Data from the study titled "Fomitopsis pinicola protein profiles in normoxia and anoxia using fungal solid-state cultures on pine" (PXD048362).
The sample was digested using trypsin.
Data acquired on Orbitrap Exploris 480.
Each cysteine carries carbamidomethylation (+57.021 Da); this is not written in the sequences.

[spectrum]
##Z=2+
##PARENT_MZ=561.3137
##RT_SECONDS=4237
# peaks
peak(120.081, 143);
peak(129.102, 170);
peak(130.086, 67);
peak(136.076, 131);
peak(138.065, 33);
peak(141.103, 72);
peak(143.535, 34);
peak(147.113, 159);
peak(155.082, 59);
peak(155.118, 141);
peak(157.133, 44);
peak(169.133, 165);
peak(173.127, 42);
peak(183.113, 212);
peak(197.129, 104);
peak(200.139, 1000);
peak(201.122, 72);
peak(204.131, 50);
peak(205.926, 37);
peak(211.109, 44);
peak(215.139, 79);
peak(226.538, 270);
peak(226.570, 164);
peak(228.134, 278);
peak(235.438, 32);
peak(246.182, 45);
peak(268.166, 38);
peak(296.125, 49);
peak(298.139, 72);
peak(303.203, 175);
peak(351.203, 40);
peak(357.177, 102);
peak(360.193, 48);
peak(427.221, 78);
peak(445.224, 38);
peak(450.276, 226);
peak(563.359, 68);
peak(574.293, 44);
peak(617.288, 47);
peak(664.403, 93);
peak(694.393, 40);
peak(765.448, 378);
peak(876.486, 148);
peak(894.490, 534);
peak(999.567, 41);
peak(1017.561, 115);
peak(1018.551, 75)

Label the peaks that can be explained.
147.113 is y1, 246.182 is y2, 303.203 is y3, 450.276 is y4, 563.359 is y5, 664.403 is y6, 765.448 is y7, 894.490 is y8, 228.134 is b2, 357.177 is b3, 129.102 is y1-18, 130.086 is y1-17, 876.486 is y8-18, 211.109 is b2-17, 200.139 is a2, 197.129 is int(TL-18), 215.139 is int(TL), 120.081 is imm F

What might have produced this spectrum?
{"NLETTLFGVK": "confident"}

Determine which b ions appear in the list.
b2 and b3.